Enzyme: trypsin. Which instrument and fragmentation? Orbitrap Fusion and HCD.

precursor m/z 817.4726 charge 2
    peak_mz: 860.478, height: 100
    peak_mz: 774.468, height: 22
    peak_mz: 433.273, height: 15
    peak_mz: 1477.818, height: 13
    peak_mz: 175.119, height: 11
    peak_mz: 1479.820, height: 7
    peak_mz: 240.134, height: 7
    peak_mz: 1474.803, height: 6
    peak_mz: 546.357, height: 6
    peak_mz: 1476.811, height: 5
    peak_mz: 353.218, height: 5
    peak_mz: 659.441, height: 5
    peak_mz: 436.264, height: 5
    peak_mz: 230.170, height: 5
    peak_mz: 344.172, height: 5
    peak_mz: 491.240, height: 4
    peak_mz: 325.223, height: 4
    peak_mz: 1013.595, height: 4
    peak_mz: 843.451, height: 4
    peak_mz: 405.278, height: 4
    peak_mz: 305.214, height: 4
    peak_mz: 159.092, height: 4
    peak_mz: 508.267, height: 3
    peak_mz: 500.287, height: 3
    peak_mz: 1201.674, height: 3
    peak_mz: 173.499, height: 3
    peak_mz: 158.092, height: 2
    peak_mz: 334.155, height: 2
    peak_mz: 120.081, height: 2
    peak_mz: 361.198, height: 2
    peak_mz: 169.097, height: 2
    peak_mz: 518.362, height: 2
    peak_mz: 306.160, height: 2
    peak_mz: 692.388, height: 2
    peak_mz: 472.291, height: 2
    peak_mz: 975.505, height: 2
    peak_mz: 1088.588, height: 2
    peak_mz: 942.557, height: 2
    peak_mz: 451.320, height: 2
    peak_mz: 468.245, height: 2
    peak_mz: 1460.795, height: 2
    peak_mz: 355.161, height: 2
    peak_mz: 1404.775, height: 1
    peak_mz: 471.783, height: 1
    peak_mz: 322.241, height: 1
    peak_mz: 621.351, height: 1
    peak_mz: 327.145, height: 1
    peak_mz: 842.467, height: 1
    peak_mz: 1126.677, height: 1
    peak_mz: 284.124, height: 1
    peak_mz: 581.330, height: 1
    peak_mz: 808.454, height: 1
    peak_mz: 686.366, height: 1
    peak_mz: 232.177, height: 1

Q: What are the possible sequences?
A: [+304.2071]-QLLDPAAIFWR
Est. probability: 99%

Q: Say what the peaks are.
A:
175.119 → y1 +R
361.198 → y2 +W
508.267 → y3 +F
621.351 → y4 +I
692.388 → y5 +A
860.478 → y7 +PA
975.505 → y8 +D
1088.588 → y9 +L
1201.674 → y10 +L
433.273 → b1 +[+304.2071]-Q
546.357 → b2 +L
659.441 → b3 +L
774.468 → b4 +D
942.557 → b6 +PA
1013.595 → b7 +A
1126.677 → b8 +I
158.092 → y1-NH3
344.172 → y2-NH3
491.240 → y3-NH3
843.451 → y7-NH3
405.278 → a1
518.362 → a2
169.097 → internal-PA
240.134 → internal-PAA
284.124 → internal-DPA
306.160 → internal-FW-CO
334.155 → internal-FW
353.218 → internal-PAAI
355.161 → internal-DPAA
500.287 → internal-PAAIF
686.366 → internal-PAAIFW
120.081 → immonium F
159.092 → immonium W
305.214 → cleaved tag